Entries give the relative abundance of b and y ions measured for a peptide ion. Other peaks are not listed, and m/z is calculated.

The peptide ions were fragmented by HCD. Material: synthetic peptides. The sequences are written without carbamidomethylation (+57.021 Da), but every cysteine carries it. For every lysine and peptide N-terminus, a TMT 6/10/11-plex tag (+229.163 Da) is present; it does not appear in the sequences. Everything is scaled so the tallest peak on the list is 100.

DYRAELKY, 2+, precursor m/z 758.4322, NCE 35
182.081	2	y1
345.197	11	b1
504.806	9	y6++
539.339	4	y2
586.337	100	y7++
652.423	5	y3
664.362	3	b3
667.895	6	b7++
781.466	2	y4
852.503	5	y5
864.441	3	b5
1171.667	2	y7

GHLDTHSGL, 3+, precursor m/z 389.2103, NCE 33
132.102	28	y1
189.123	20	y2
212.629	31	b2++
276.155	5	y3
287.192	22	b1
326.684	31	b4++
377.208	11	b5++
413.214	6	y4
424.251	100	b2
445.738	19	b6++
489.254	8	b7++
517.764	7	b8++
537.335	7	b3
629.289	13	y6
652.362	40	b4
753.409	28	b5

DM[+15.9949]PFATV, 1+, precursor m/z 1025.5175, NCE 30
219.134	3	y2
290.171	1	y3
345.197	100	b1
492.233	75	b2
534.292	18	y5
589.285	6	b3
681.328	3	y6
736.354	20	b4
807.391	26	b5
908.439	13	b6

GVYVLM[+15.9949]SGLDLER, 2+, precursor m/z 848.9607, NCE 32
175.119	62	y1
287.192	38	b1
386.260	50	b2
417.246	100	y3
549.323	50	b3
648.392	62	b4
702.378	12	y6
761.476	50	b5
789.410	25	y7
908.511	12	b6
1280.676	12	b10

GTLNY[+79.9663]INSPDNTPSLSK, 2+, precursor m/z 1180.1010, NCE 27
287.192	7	b1
376.276	35	y1
388.239	12	b2
463.308	40	y2
501.323	22	b3
576.392	11	y3
615.366	13	b4
663.424	4	y4
760.477	100	y5
858.396	20	b5
861.524	22	y6
971.480	32	b6
975.567	76	y7
1085.523	32	b7
1090.594	5	y8
1172.555	47	b8
1187.647	67	y9
1274.679	23	y10
1384.635	51	b10
1388.722	24	y11
1498.678	9	b11
1501.806	12	y12
1599.725	12	b12
1896.894	5	b15

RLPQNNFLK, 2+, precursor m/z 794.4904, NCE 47
376.276	66	y1
386.271	100	b1
476.780	8	b6++
489.360	27	y2
499.355	12	b2
596.408	7	b3
636.428	10	y3
724.467	8	b4
750.471	8	y4
838.510	8	b5
864.514	6	y5
952.553	6	b6
1089.625	8	y7

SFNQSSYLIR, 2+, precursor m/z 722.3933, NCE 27
175.119	100	y1
288.203	8	y2
317.202	37	b1
401.287	8	y3
464.271	18	b2
564.350	9	y4
578.314	14	b3
651.382	8	y5
706.372	19	b4
738.414	18	y6
793.404	11	b5
866.473	10	y7
880.436	16	b6
980.516	17	y8
1043.500	40	b7
1127.584	22	y9
1156.584	42	b8
1269.668	35	b9